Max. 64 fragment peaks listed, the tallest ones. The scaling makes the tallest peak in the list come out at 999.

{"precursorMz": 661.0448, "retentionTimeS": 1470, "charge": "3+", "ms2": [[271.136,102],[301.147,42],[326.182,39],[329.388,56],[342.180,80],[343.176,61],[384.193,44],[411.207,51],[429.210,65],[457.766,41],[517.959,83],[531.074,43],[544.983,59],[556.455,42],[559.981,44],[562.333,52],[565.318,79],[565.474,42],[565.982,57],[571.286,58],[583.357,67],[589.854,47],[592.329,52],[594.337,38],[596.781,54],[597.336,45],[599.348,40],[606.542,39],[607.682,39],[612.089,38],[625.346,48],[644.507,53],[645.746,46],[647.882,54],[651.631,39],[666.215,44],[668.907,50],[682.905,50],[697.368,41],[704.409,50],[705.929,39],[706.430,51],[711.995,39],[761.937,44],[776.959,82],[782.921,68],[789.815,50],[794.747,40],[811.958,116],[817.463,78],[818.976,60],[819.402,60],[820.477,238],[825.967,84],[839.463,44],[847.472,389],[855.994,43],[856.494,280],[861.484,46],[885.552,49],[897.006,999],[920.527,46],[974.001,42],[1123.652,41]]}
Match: AAQASAAPKAGTATGRIVAVIG
Confidence in the match: probable
Explained intensity: 47%
Bond coverage: 8 of 21
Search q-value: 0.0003
Observed mass: 1980.113 Da
Labelled peaks: {"271.136": "b3", "342.180": "b4", "411.207": "b5-18", "429.210": "b5", "571.286": "b7", "697.368": "b16-17^2+", "705.929": "y15^2+", "706.430": "y15^2+ iso1", "776.959": "y17^2+", "811.958": "b18^2+", "820.477": "y18^2+", "847.472": "b19^2+", "855.994": "y19^2+", "885.552": "y9", "897.006": "b20^2+"}

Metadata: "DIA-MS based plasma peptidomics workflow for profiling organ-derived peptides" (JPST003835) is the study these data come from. The specimen is from Mus musculus. Keep in mind that nobody digested this sample with a protease before measuring it. The instrument in this experiment was timsTOF HT.